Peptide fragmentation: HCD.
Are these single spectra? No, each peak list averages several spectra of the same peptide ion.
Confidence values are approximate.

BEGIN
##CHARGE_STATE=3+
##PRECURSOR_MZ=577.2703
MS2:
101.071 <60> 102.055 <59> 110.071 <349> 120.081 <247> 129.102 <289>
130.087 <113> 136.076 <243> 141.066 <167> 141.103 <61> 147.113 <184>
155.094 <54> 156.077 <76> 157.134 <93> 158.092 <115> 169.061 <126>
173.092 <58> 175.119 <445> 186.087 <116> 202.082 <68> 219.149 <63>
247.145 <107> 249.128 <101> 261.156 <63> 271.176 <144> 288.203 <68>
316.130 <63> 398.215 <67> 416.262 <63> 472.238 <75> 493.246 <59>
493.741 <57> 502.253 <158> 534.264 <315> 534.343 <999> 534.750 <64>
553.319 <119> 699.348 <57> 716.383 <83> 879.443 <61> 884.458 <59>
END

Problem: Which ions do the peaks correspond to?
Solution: y1 175.119; y2 288.203; y3 416.262; y4 553.319; y5 716.383; y6 879.443; y1-NH3 158.092; y2-NH3 271.176; y5-NH3 699.348; imm. Q 101.071; imm. H 110.071; imm. Y 136.076

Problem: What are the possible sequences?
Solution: KANTSSM(+15.99)DYYHQLR
Reliability: confident
Alternative assignments: none in contention

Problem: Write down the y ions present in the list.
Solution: y1, y2, y3, y4, y5 and y6.

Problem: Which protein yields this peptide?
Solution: Bifunctional aspartokinase/homoserine dehydrogenase 1 (thrA, P00561), residues 580 to 593.